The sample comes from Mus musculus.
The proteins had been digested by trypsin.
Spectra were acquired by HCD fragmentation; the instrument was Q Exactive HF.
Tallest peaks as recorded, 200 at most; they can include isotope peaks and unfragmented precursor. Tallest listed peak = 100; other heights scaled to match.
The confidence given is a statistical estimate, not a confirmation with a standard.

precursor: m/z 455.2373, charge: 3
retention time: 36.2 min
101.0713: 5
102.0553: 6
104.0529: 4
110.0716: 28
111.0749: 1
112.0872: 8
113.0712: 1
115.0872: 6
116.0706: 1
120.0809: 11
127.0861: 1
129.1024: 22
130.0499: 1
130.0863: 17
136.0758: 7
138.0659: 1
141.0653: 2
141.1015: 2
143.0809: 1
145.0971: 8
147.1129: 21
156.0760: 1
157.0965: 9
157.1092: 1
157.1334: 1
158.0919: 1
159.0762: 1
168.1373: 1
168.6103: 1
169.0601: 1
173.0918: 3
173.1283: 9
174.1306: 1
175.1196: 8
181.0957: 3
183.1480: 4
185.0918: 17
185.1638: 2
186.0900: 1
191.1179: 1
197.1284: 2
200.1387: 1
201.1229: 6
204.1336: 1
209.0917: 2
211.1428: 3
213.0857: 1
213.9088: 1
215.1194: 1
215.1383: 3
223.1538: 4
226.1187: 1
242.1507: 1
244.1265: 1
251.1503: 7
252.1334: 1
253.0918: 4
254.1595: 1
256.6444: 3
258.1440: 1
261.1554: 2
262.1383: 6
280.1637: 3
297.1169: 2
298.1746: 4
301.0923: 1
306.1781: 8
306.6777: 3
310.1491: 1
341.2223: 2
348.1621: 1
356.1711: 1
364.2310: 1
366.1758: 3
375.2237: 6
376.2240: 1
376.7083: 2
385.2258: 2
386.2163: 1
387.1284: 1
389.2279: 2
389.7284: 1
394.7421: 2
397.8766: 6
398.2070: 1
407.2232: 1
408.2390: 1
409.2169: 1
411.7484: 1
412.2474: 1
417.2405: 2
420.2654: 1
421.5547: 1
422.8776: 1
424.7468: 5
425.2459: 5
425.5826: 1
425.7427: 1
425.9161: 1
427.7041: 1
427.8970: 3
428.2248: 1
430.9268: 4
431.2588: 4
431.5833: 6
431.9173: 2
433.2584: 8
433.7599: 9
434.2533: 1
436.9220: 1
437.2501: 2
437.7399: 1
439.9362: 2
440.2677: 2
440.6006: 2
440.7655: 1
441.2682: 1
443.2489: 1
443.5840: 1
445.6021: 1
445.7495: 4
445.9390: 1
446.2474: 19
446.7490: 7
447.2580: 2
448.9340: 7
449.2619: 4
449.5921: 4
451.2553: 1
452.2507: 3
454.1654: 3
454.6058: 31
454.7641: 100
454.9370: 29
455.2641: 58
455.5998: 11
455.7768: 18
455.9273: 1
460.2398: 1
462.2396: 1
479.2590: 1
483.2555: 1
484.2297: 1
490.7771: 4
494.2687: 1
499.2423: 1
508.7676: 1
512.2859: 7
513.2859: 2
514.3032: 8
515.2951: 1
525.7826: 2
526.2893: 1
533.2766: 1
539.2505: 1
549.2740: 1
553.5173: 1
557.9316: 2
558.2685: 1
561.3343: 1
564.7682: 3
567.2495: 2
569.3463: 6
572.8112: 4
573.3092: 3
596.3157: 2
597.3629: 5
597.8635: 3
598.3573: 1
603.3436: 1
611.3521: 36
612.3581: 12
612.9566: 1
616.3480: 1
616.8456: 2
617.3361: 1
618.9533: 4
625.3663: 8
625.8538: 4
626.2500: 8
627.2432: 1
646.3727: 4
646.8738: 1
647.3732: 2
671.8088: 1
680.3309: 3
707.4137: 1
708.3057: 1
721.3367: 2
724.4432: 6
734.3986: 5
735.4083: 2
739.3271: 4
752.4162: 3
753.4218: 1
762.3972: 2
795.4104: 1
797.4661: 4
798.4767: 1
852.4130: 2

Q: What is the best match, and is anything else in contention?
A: TAHDSNILHIDK, probability 99%

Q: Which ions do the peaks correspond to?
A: 147.1129 [y1 +K], 262.1383 [y2 +D], 375.2237 [y3 +I], 512.2859 [y4 +H], 256.6444 [y4²⁺], 625.3663 [y5 +L], 596.3157 [y10²⁺], 397.8766 [y10³⁺], 421.5547 [y11³⁺ +A], 173.0918 [b2 +TA], 310.1491 [b3 +H], 626.2500 [b6 +DSN], 739.3271 [b7 +I], 852.4130 [b8 +L], 129.1024 [y1-H2O], 130.0863 [y1-NH3], 244.1265 [y2-H2O], 494.2687 [y4-H2O], 721.3367 [b7-H2O], 145.0971 [a2], 364.2310 [ILH internal], 366.1758 [HID internal], 454.1654 [HDSN internal], 479.2590 [LHID internal], 110.0716 [imm(H)], 111.0749 [imm(H) 13C], 376.2240 [y3 13C], 398.2070 [y10³⁺ 13C], 513.2859 [y4 13C]